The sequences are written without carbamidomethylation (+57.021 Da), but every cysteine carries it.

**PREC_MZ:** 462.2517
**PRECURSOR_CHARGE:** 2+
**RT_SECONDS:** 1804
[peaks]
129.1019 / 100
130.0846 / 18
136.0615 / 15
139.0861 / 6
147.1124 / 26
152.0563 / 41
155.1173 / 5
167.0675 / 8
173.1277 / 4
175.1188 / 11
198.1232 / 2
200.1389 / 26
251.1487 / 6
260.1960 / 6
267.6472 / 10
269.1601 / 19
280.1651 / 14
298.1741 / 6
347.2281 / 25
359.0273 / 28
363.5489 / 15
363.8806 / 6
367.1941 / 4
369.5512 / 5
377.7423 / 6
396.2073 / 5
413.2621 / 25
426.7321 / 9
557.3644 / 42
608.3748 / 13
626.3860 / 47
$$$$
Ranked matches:
* AKS(ph)PISLK, 90%
Modified residues: phosphorylation on S3
Molecular formula: C38H71N10O14P
Monoisotopic mass: 922.4889 Da
Intensity explained: 67%
Bond coverage: 6 of 7
Neutral mass: 922.489 Da
Annotation:
- 129.1019: y1-H2O
- 626.3860: y6-H3PO4
- 557.3644: y5
- 200.1389: b2
- 147.1124: y1
- 347.2281: y3
- 413.2621: p-H3PO4++
- 269.1601: b3-H3PO4
- 130.0846: y1-NH3
- 280.1651: int(PIS-H2O)
- 426.7321: y7++
- 298.1741: int(PIS)
- 260.1960: y2
- 377.7423: y7-H3PO4++

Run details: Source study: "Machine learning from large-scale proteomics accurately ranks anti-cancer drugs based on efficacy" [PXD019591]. Sample species: Homo sapiens. Conditions of this sample: material: cancer cell line. The protein sample was treated with trypsin for digestion. Mass spectrometer: Q Exactive Plus.